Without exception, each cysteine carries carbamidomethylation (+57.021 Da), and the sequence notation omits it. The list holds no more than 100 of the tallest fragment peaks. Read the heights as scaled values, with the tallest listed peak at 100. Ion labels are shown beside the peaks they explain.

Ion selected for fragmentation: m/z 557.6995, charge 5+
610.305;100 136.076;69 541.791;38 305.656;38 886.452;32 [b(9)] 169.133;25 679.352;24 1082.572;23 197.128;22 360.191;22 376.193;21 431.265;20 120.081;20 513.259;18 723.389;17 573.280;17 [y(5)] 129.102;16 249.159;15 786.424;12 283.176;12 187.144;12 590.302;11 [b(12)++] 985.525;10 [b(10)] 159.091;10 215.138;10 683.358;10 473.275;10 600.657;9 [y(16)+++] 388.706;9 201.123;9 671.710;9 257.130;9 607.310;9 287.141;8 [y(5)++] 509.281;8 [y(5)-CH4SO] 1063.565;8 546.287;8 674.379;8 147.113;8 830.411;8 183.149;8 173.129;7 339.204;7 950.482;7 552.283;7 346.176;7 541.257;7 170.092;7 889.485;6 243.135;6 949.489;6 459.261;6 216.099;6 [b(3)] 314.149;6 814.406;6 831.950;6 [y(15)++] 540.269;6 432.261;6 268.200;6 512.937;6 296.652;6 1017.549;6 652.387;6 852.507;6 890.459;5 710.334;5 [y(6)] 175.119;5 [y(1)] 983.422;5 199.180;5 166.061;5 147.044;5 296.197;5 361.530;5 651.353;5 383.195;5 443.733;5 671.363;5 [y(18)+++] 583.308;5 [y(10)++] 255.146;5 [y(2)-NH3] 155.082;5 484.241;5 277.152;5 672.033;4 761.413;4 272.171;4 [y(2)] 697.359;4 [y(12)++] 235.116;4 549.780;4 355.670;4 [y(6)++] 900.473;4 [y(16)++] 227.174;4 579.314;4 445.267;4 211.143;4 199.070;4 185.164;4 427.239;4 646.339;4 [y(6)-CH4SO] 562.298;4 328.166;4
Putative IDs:
1. GGTIEDSILVHGLVLDKEVVHPGM[+15.9949]PR (good, 90%)
Modified residues: oxidation on M24 | Molecular formula: C122H202N34O38S | Theoretical neutral mass: 2783.4640 Da | Precursor mass error: -1.0 ppm | Intensity explained: 15% | Backbone bonds with an ion: 12 of 25 | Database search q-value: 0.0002

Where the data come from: Conditions of this sample: organism: Metallosphaera javensis; material: whole cells; treatment: none (host monoculture). Enzymatic digestion was performed using trypsin. How were the spectra acquired? On Orbitrap Exploris 480, using HCD.